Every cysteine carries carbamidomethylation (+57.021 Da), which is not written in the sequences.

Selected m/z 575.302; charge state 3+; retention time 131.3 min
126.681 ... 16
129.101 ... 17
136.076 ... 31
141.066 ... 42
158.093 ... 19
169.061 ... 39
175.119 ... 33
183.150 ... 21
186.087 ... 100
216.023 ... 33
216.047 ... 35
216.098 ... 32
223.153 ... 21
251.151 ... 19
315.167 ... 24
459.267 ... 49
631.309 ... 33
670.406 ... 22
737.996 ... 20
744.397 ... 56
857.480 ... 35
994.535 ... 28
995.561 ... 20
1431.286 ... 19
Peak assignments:
158.09: a2
169.06: b2-NH3
175.12: y1
186.09: b2
216.10: internal-SQ
223.15: internal-HI-CO
251.15: internal-HI
315.17: internal-VSQ
459.27: y4
631.31: y6
744.40: y7
857.48: y8
994.54: y9
Candidate: ANVSQVMHIIGDVANR [90%]
Mods: none
Molecular formula: C72H122N24O23S
Calculated monoisotopic mass: 1722.8835 Da
Matched intensity: 64%
Bonds covered: 7 of 15
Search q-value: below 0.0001
Source protein: Ribose-phosphate pyrophosphokinase (prsA, B4EVR3)
Position in protein: 199-214
Species: Proteus mirabilis
Precursor neutral mass: 1722.884 Da

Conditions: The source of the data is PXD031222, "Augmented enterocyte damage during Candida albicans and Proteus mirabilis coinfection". Species listed for the study: Candida albicans and Proteus mirabilis HI4320. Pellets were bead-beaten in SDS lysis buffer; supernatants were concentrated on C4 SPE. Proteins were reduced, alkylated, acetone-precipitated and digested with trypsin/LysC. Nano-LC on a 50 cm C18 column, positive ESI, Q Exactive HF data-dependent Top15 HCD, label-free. Conditions of this sample: strain: HI4320; medium: KBM cell culture medium; treatment: none (unconditioned medium); time: 5 h. Protein cleavage by trypsin. The mass spectrometer was Q Exactive HF.